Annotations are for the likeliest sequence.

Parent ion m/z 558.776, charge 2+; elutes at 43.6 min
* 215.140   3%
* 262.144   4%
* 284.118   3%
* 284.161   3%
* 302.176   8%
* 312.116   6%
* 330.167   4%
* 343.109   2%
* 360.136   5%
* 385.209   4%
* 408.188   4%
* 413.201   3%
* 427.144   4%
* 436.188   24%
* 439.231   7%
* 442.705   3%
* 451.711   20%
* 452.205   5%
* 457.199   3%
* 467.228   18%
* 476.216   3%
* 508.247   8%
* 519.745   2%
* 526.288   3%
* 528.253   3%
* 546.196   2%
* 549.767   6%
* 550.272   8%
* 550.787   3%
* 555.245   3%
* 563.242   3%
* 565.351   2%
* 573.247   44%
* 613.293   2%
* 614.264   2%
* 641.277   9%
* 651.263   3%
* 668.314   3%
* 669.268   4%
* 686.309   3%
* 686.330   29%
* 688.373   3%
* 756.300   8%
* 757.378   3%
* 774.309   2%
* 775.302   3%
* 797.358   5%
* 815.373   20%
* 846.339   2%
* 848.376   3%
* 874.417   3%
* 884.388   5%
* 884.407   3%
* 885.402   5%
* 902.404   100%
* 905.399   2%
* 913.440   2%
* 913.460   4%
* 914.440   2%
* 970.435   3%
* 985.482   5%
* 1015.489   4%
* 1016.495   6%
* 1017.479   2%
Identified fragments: 262.144 -> y2 +DK, 436.188 -> y3 +C[Propionamide], 573.247 -> y4 +H, 686.330 -> y5 +L, 815.373 -> y6 +E, 408.188 -> y6^2+, 902.404 -> y7 +S, 451.711 -> y7^2+, 1015.489 -> y8 +L, 508.247 -> y8^2+, 215.140 -> b2 +TL, 302.176 -> b3 +S, 970.435 -> b8, 555.245 -> y4-H2O, 668.314 -> y5-H2O, 797.358 -> y6-H2O, 884.388 -> y7-H2O, 442.705 -> y7-H2O^2+, 284.161 -> b3-H2O, 413.201 -> b4-H2O, 526.288 -> b5-H2O, 549.767 -> precursor-H2O^2+, 284.118 -> internal HC[Propionamide]-CO, 312.116 -> internal HC[Propionamide], 330.167 -> internal LSE, 427.144 -> internal HC[Propionamide]D, 467.228 -> internal SELH, 550.272 -> precursor-H2O^2+ isotope
Likeliest peptide: TLSELHC[Propionamide]DK (0.99)
PTMs: propionamide on C7; Calculated mass: 1115.5281 Da; Matched intensity: 73%; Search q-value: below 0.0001; Precursor neutral mass: 1115.537 Da; Termini: one end was not made by the enzyme

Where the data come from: The material is from Homo sapiens. Experimental condition: material: cerebral cortex; clinical group: chronic traumatic encephalopathy; extract: sarkosyl-insoluble fraction. Protease for the digest: trypsin. The instrument was timsTOF Pro.